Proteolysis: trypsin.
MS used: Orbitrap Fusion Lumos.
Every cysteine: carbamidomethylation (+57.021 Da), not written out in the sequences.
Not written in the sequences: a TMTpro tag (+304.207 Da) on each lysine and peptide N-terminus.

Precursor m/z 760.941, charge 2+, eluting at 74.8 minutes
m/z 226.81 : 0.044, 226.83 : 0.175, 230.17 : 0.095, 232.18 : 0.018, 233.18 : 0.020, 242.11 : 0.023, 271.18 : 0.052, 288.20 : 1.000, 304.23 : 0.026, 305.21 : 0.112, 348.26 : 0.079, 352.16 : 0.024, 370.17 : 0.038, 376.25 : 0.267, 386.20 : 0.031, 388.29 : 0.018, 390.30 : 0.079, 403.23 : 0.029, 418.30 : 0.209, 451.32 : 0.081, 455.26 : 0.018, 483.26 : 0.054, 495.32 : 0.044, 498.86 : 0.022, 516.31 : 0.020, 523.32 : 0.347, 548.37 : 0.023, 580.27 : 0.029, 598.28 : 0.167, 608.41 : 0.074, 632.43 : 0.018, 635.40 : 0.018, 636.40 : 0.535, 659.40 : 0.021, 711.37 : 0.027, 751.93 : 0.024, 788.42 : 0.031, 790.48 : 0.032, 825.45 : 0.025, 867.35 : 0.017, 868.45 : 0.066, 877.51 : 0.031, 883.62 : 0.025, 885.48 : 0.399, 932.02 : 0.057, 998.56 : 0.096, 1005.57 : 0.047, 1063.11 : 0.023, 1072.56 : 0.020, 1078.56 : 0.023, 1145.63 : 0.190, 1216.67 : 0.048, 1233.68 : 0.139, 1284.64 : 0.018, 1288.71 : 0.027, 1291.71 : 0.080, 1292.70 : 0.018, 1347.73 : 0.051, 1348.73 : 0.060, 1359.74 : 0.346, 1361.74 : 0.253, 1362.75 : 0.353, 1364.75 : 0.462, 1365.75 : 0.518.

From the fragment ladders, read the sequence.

The 2+ precursor at m/z 760.941 corresponds to a neutral mass of 1519.867 Da.

y ladder, read from the C-terminal end, beginning with water plus a proton (19.018):
y2 288.20: +269.18 = a gap that could be L/I + R
y3 403.23: +115.03 = D
y4 516.31: +113.08 = L/I
y 788.42: +272.11 = an open gap
y 885.48: +97.06 = P
y 998.56: +113.08 = L/I
y 1145.63: +147.07 = F
Intact peptide (MH+) less the final y ion: 375.24 = A with the terminal +304.21

b ladder from the N-terminus, baseline proton = 1.007:
b1 376.25: +375.24 = A with the terminal +304.21
b2 523.32: +147.07 = F
b3 636.40: +113.08 = L/I
b5 790.48: +154.08 = a gap that could be G + P
b6 877.51: +87.03 = S
b7 1005.57: +128.06 = Q
b9 1233.68: +228.11 = a gap that could be D + L/I, or E + V, or M + P
From: last b ion; to: whole peptide (MH+ - H2O); difference: 269.18 = a gap that could be L/I + R

b 790.48 plus y 788.42 differs from the neutral mass plus two protons by 57.02 = G

That gives AFLPGSQLD(269.18 Da); these steps do not settle the rest. L stands for leucine or isoleucine, which have the same mass.

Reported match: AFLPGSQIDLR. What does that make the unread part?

- LR: calculated 269.185, observed 269.18
Calculated mass 1519.868 Da; observed 1519.867 Da.

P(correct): 0.99
Peak assignments:
242.11	int(PGS)
271.18	y2-NH3
288.20	y2
305.21	cleaved tag
348.26	a1
370.17	int(PGSQ)
376.25	b1
386.20	y3-NH3
403.23	y3
483.26	int(PGSQI)
495.32	a2
516.31	y4
523.32	b2
598.28	int(PGSQID)
608.41	a3
636.40	b3
751.93	p-H2O 2+
788.42	y7
790.48	b5
868.45	y8-NH3
877.51	b6
885.48	y8
998.56	y9
1005.57	b7
1145.63	y10
1233.68	b9